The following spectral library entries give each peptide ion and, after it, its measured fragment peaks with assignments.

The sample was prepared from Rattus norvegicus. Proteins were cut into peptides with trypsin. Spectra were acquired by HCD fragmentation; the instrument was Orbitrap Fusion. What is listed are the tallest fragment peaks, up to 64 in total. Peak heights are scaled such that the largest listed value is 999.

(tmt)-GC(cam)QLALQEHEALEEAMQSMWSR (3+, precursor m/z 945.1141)
120.0805 157
136.0755 154
159.0915 165 imm. W
175.1187 224 y1
221.1031 157
226.1184 158
227.1023 98
230.1700 559 cleaved tag
233.1282 78
239.1136 89 internal EH-CO
241.0817 96
243.1337 103 internal LE
248.1806 102
249.0980 167 internal EH-H2O
267.1086 213 internal EH
287.1916 116 b1
297.1556 95
320.1352 99
330.1293 77 internal EEA
330.6893 79
344.6862 143
362.1016 67
376.2765 229
378.1412 112
380.2050 152
394.1538 85
431.2032 94 y3-NH3
447.2221 155 b2
447.3129 129
464.2487 127
473.3289 102
547.2866 104 a3
575.2813 564 b3
619.8290 68
633.8274 167 b9^2
660.3660 219 a4
666.3019 68 y5
673.4087 192
675.8654 80
684.3505 100
688.3654 535 b4
698.3488 213 b10^2
731.4070 86 a5
733.8666 118 b11^2
759.4022 999 b5
794.3607 96 y6
844.4876 114 a6
872.4861 528 b6
902.4821 80
925.4017 81 y7
931.4586 100
933.5234 114
973.5204 111
975.5266 96
996.4379 207 y8
1000.5450 312 b7
1101.5930 77 a8
1121.5905 90
1125.4802 186 y9
1129.5865 321 b8
1254.5221 198 y10
1367.6052 124 y11
1438.6456 197 y12
1567.6890 105 y13
Est. probability: 99%

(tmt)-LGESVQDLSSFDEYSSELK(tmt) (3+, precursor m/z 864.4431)
120.0806 221 imm. F
136.0755 161 imm. Y
175.0711 27 internal SS
181.0606 26
199.0712 30 internal ES-H2O
201.1232 71 internal LS
207.1126 110 internal SF-CO
217.0817 51 internal ES
217.0970 26 internal SF-H2O
226.0821 40
227.0661 58 internal DE-H2O
230.1700 275 cleaved tag
235.1076 72 internal SF
244.0926 149 internal QD
245.0767 118 internal DE
247.1075 29
263.1025 104 internal FD
265.1181 31
286.1033 27
298.1397 36
304.1292 35
315.2595 44 a1
343.1613 32 internal VQD
343.2545 98 b1
349.2081 52
350.1347 66 internal SFD
362.1350 27
376.2763 534 y1
392.1453 47 internal FDE
400.2762 54 b2
437.1669 41 internal SSFD
479.7560 74
489.3603 471 y2
501.3237 52 a3
529.3188 237 b3
588.3560 66 a4
598.3405 156 b4-H2O
600.3925 39 y3-H2O
616.3510 474 b4
618.4028 175 y3
669.4135 29
687.4244 169 y4-H2O
697.4085 73 b5-H2O
705.4351 280 y4
715.4193 440 b5
732.4456 26
774.4568 33 y5-H2O
792.4669 361 y5
815.4826 43 a6
843.4780 233 b6
940.4938 27 b7-H2O
941.4808 36 b7-NH3
955.5297 150 y6
958.5045 999 b7
1043.5944 27 a8
1071.5885 190 b8
1084.5724 46 y7
1130.6238 29 a9
1140.6097 55 b9-H2O
1158.6202 102 b9
1199.6005 62 y8
1209.6300 26
1227.6416 89 b10-H2O
1245.6519 37 b10
Est. probability: 99%

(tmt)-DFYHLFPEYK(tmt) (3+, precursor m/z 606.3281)
120.0805 130 imm. F
136.0754 94 imm. Y
159.0916 14
167.0923 18
173.1494 17
175.1186 26
176.1592 21
181.5997 20
186.1526 14
188.1593 28
199.1074 99 internal PE-CO
207.1124 15
217.1331 17
223.1551 16 internal HL-CO
227.1024 72 internal PE
230.1699 343 cleaved tag
230.1763 20
248.1805 222
248.6431 20
251.1499 15 internal HL
315.2597 15
343.2543 15
345.1973 122 b1
365.2388 96
374.7031 24
376.2761 286 y1
382.7006 180
383.2213 53 y4^2
396.6976 294 b4^2
400.2756 25
439.2426 20
442.7498 36
453.2393 19 b5^2
464.2709 82 a2
475.3441 47
489.3596 53
492.2660 316 b2
509.2902 14
513.3601 35
533.8084 29
539.3394 304 y2
598.3259 15
598.8273 17
608.3451 24
627.3345 251 a3
645.8248 30
646.3269 38
650.3713 43 y3-H2O
655.3293 999 b3
659.8215 32
660.3241 33
660.4301 19
661.4315 27
661.8615 38
668.3821 159 y3
682.3835 16
702.3697 21
729.4112 18
764.3932 108 a4
765.4348 360 y4
792.3881 205 b4
850.4386 21
905.4728 29 b5
912.5030 62 y5
Est. probability: 99%

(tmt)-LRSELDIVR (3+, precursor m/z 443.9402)
120.0807 20
136.0756 21
142.0974 39
158.0923 89 y1-NH3
175.1189 364 y1
185.1648 34
201.1233 56 internal LD-CO
217.0820 22 internal SE
229.1182 33 internal LD
230.1702 233 cleaved tag
248.1805 32
250.1814 60 b2^2
257.1608 93 y2-NH3
274.1873 73 y2
279.7001 57
301.1621 27
303.2230 26
315.2594 73 a1
331.2179 81
343.2547 138 b1
344.2217 129
345.1975 29
358.2191 132 b4^2
359.2132 48
360.2814 46
376.2764 33
385.1833 43
387.2718 266 y3
400.7639 40
414.7614 39 b5^2
416.3076 20
423.2747 43
436.2821 135
454.3344 32
457.3337 22
463.2695 24 b6-H2O^2
471.3133 30
471.7740 24
472.2745 999 b6^2
482.3293 109 b2-NH3
485.2724 23 y4-NH3
488.3394 25
502.2985 214 y4
514.8192 22
528.8168 45 b7^2
541.3669 50
551.3510 32
563.3032 29
569.3615 101 b3-NH3
586.3435 45
586.8432 47
588.3475 35
615.3827 97 y5
670.4089 52
698.4041 120 b4-NH3
715.4302 19 b4
744.4246 30 y6
785.4150 53
786.4136 56
788.4250 47
831.4565 83 y7
926.5143 28 b6-NH3
943.5410 101 b6
970.5311 26 y8-NH3
Est. probability: 99%